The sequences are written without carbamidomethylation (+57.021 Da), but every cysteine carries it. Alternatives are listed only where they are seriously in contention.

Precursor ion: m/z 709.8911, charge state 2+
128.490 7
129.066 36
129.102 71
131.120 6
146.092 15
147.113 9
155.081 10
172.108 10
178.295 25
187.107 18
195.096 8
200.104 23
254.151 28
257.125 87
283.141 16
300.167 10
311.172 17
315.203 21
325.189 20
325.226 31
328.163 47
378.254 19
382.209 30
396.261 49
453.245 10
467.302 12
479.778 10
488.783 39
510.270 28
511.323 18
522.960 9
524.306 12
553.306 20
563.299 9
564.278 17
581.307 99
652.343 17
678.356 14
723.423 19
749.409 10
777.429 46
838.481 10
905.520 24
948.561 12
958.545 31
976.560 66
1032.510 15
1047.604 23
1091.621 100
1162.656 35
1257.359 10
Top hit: GAQAPK(fo)GAQAPVKAP [90%]
PTMs: formylation on K6
Calculated monoisotopic mass: 1417.7678 Da
Explained intensity: 54%
Measured neutral mass: 1417.768 Da
Stretches of unproven order: G1-A2, P5-K6, G7-A10, P11-V12, A14-P15
Marked peaks: {"1091.62": "y11", "581.31": "b6", "257.13": "b3", "396.26": "y4-H2O", "328.16": "b4", "129.07": "b2", "1162.66": "y12", "325.23": "int PVK", "382.21": "int APK(fo)G", "510.27": "int PK(fo)GAQ", "315.20": "y3", "325.19": "int APK(fo)", "553.31": "a6", "511.32": "y5", "187.11": "y2", "564.28": "b6-NH3", "311.17": "int PK(fo)G", "838.48": "y9", "453.25": "int QAPK(fo)", "300.17": "a4", "563.30": "b6-H2O"}

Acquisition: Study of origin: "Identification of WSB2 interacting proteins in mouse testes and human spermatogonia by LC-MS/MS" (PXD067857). Organisms in this study: Homo sapiens and Mus musculus. Sample details: material: testis lysate; treatment: control IgG pull-down. Proteins were cut into peptides with trypsin. MS used: Orbitrap Fusion Lumos. The peak lists were processed by MaxQuant, which moves fragments of known charge to their 1+ m/z.